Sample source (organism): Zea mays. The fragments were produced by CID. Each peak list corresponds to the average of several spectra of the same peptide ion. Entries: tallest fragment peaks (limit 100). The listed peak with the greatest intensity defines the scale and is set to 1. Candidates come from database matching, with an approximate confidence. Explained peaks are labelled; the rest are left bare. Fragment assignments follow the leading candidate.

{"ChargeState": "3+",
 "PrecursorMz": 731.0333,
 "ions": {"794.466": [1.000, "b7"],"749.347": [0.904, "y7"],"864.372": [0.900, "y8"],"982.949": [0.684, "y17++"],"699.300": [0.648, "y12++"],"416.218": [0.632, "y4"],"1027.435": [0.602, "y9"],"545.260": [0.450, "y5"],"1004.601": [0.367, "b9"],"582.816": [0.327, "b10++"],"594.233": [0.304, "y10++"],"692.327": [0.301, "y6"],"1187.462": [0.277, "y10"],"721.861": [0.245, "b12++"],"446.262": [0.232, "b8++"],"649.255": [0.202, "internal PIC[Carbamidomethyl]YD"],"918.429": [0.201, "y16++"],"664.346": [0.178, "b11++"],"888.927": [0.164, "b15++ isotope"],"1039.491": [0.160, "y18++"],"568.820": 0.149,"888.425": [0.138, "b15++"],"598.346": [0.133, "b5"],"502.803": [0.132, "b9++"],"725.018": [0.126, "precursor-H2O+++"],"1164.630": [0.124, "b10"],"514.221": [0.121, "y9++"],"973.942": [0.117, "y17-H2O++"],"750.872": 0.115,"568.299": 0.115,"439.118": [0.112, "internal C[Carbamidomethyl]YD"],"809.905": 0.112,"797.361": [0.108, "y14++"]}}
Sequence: LLENKPVPIC[Carbamidomethyl]YDGFEPSGR [secure]
PTMs: carbamidomethylation on C10
Elemental formula: C98H151N25O30S
Order not shown by the fragments: N4-K5, P6-V7, P16-R19